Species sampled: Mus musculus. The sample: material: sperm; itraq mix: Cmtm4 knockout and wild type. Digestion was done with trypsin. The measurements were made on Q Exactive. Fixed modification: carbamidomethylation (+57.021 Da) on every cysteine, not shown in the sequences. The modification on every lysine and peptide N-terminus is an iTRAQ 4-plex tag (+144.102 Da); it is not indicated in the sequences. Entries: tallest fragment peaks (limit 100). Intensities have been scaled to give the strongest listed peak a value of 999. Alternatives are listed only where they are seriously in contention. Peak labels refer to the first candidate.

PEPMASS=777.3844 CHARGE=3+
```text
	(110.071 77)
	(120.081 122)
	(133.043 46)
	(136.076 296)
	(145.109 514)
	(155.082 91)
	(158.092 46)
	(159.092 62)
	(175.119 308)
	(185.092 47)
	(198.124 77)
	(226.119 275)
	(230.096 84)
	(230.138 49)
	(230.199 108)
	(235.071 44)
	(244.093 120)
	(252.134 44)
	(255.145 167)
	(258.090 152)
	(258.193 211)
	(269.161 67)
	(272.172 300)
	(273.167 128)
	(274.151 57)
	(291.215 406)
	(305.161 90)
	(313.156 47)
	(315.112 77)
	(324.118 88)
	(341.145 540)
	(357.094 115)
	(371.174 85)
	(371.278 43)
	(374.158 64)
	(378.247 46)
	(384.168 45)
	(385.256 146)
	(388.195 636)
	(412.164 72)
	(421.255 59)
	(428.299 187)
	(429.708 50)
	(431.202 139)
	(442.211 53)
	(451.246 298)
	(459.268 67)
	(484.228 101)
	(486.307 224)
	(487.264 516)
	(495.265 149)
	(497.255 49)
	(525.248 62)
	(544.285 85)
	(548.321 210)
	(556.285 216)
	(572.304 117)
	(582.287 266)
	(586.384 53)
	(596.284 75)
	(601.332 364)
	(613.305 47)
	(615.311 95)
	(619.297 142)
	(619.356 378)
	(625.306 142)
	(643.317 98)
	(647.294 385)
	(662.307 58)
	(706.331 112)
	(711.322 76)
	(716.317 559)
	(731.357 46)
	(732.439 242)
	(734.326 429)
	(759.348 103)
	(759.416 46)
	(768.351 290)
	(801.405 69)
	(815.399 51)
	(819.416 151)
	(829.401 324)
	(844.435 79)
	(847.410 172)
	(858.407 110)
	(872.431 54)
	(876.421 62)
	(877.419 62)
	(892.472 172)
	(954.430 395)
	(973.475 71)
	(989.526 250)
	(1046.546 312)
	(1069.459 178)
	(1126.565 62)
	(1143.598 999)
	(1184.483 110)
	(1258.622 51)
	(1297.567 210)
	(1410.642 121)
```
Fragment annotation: 175.119 = y1 +R, 272.172 = y2 +P, 385.256 = y3 +L, 548.321 = y4 +Y, 619.356 = y5 +A, 732.439 = y6 +L, 892.472 = y7 +C, 989.526 = y8 +P, 495.265 = y8 2+, 1046.546 = y9 +G, 1143.598 = y10 +P, 572.304 = y10 2+, 1258.622 = y11 +D, 273.167 = b1 +Q, 388.195 = b2 +D, 487.264 = b3 +V, 647.294 = b4 +C, 734.326 = b5 +S, 847.410 = b6 +L, 158.092 = y1-NH3, 255.145 = y2-NH3, 1126.565 = y10-NH3, 716.317 = b5-H2O, 829.401 = b6-H2O, 459.268 = a3, 619.297 = a4, 706.331 = a5, 819.416 = a6, 155.082 = internal PG, 198.124 = internal PQ-CO, 226.119 = internal PQ, 230.096 = internal PC-CO, 244.093 = internal QD, 252.134 = internal PGP, 258.090 = internal PC, 315.112 = internal GPC, 341.145 = internal PQD, 371.174 = internal PCL, 412.164 = internal PGPC, 442.211 = internal PCLA, 525.248 = internal PGPCL, 596.284 = internal PGPCLA, 133.043 = imm C(cam), 136.076 = imm Y, 145.109 = tag ion
Likeliest peptide: QDVCSLPQDPGPCLAYLPR
How sure: 0.99
Molecular formula: C98[13C]3H160N27[15N]O31S2
Monoisotopic mass: 2329.1317 Da
Bonds covered: 17 of 18
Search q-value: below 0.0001
Species: Mus musculus